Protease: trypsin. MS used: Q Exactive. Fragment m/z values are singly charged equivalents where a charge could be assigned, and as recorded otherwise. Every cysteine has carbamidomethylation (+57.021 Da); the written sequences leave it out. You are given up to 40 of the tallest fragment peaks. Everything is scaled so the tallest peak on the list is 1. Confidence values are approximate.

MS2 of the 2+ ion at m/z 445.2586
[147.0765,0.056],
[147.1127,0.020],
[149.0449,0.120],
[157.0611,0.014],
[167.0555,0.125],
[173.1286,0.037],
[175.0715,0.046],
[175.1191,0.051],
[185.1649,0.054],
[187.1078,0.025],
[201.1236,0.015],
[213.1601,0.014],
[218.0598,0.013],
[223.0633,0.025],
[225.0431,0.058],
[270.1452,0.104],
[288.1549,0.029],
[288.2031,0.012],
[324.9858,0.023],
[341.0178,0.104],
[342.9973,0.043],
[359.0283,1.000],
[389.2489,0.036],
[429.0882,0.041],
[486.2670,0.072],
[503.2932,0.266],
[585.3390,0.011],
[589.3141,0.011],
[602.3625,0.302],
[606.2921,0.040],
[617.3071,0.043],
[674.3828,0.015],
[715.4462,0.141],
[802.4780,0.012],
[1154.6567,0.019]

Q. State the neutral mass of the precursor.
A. In daltons, 888.503, from (m/z − 1.00728) × 2.

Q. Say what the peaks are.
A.
- y1, 175.1191
- y2, 288.2031
- y3, 389.2489
- y4, 503.2932
- y5, 602.3625
- y6, 715.4462
- y7, 802.4780
- b2, 175.0715
- b3, 288.1549
- y4-NH3, 486.2670
- y5-NH3, 585.3390
- b2-H2O, 157.0611
- b3-H2O, 270.1452
- a2, 147.0765

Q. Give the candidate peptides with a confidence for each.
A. SSLVNTLR (prob. 0.99)

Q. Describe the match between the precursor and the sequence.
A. Using the theoretical m/z of 445.2587, one obtains an error of -0.3 ppm.